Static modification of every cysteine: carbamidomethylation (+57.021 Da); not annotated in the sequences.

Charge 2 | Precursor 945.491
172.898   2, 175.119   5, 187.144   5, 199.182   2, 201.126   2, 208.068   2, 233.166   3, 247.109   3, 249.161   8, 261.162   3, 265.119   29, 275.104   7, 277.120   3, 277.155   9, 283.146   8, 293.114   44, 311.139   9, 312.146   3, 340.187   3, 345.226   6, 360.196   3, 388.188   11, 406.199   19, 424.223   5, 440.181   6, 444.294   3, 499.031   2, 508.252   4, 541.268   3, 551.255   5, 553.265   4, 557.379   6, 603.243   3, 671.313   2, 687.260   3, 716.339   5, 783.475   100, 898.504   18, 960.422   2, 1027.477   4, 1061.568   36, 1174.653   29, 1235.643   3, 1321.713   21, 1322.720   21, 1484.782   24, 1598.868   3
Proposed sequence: EYIYFLYDPELVGIR, probability 99%
Modifications: none
Chemical formula: C92H132N18O25
Theoretical neutral mass: 1888.9611 Da
Bonds covered: 11 of 14
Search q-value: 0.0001
Peak labels: y1 at 175.119 | y3 at 345.226 | y4 at 444.294 | y5 at 557.379 | y7 at 783.475 | y8 at 898.504 | y9 at 1061.568 | y10 at 1174.653 | y11 at 1321.713 | y12 at 1484.782 | b2 at 293.114 | b3 at 406.199 | b5 at 716.339 | b2-H2O at 275.104 | b3-H2O at 388.188 | b4-H2O at 551.255 | a2 at 265.119 | int. FL-CO at 233.166 | int. YI-CO at 249.161 | int. FL at 261.162 | int. YI at 277.155 | int. YF-CO at 283.146 | int. YF at 311.139 | int. PEL at 340.187 | int. IYF at 424.223 | y11 iso1 at 1322.720

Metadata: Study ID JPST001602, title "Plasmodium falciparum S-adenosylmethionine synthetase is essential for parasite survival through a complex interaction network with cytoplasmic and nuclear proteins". The study characterises S-adenosylmethionine synthetase (PfSAMS) of Plasmodium falciparum with a conditional knockdown and proximity-dependent biotin identification (BioID). Parasite lines expressing PfSAMS fused to GFP-BirA were biotin-labelled, and biotinylated proteins from schizonts or gametocytes were enriched on streptavidin and compared with controls to define the PfSAMS interaction network. Recorded for this sample: organism: Plasmodium falciparum; strain: NF54; extract: streptavidin pull-down of biotinylated proteins; method: nanoLC-MS/MS Orbitrap Exploris 480 DDA positive mode. Proteins were cut into peptides with trypsin. Fragmentation mode: HCD.